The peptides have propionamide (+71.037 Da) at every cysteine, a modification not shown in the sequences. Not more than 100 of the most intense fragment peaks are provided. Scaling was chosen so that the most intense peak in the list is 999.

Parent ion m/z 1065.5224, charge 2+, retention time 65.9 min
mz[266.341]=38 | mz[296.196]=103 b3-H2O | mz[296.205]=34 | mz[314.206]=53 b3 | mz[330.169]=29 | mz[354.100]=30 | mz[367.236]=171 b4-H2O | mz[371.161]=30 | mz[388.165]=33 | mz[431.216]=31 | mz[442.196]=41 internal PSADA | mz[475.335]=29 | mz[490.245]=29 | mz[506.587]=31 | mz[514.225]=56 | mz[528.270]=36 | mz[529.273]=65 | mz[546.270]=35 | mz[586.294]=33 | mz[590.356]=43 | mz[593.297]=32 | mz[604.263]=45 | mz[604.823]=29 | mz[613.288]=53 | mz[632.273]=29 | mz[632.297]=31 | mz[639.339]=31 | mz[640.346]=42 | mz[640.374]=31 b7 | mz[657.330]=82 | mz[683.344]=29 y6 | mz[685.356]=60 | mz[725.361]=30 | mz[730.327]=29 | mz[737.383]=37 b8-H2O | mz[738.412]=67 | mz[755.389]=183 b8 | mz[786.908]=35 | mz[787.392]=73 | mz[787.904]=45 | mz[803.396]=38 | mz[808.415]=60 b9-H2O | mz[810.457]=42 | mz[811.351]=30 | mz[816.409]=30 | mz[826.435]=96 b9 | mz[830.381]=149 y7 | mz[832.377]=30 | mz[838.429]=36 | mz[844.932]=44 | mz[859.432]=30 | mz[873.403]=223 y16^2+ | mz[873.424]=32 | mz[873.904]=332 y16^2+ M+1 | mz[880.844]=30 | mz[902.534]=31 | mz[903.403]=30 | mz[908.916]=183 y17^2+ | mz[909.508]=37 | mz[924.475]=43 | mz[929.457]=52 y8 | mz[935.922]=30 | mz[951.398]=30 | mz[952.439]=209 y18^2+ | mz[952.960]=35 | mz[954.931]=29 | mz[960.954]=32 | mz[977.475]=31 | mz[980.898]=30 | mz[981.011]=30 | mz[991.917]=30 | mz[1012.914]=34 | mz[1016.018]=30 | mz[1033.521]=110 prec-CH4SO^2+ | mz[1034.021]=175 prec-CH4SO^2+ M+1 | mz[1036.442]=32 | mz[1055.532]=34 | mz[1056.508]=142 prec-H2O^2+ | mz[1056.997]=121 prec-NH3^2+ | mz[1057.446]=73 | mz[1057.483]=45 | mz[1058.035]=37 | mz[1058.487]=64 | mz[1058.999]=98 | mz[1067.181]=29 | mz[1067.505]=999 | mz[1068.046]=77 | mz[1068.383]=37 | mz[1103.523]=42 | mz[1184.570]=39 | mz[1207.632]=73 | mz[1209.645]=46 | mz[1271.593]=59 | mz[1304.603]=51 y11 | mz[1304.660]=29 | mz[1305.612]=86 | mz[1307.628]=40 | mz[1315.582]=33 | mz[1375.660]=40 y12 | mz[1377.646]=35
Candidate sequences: {"IISAPSADAPMFVM[Oxidation]GVNHEK": "90%"}
Modifications: oxidation on M14
Formula: C93H148N24O29S2
Theoretical neutral mass: 2129.0285 Da
Mass error: +0.8 ppm
Matched intensity: 39%
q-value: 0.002
Cleavage: one end was not made by the enzyme

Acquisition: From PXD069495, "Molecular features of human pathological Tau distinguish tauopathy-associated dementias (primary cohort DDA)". Material from Homo sapiens was analysed. The sample: material: cerebral cortex; clinical group: Alzheimer disease; extract: sarkosyl-insoluble fraction. Digestion: trypsin. Data were collected on timsTOF Pro.